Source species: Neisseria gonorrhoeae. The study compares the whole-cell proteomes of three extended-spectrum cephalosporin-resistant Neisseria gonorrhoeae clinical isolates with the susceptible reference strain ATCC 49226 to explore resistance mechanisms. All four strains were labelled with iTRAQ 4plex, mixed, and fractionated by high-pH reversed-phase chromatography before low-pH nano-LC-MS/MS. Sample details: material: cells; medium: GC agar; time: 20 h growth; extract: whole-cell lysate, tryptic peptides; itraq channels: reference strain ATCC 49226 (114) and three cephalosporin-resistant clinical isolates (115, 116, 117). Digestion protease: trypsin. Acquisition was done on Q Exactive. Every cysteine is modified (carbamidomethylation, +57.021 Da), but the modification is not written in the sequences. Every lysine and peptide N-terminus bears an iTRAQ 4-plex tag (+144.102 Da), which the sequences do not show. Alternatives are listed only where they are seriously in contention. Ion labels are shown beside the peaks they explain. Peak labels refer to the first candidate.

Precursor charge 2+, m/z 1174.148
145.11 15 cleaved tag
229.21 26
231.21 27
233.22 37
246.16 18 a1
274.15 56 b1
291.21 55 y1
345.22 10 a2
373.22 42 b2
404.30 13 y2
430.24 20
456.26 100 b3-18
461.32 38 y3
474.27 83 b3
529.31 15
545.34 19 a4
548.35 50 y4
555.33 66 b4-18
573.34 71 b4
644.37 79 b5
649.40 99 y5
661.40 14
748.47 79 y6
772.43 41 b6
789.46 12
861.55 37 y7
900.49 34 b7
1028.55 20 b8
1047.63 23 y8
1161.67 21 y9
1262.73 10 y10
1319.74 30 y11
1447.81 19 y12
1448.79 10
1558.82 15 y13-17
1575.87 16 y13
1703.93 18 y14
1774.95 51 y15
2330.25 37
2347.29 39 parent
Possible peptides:
1. EVTVAQQQGTNWIVTSGLK | 0.99
PTMs: only the fixed ones
Formula: C98[13C]6H171N27[15N]2O32
Theoretical neutral mass: 2346.2787 Da
Measured neutral mass: 2346.281 Da
Order taken from the database: none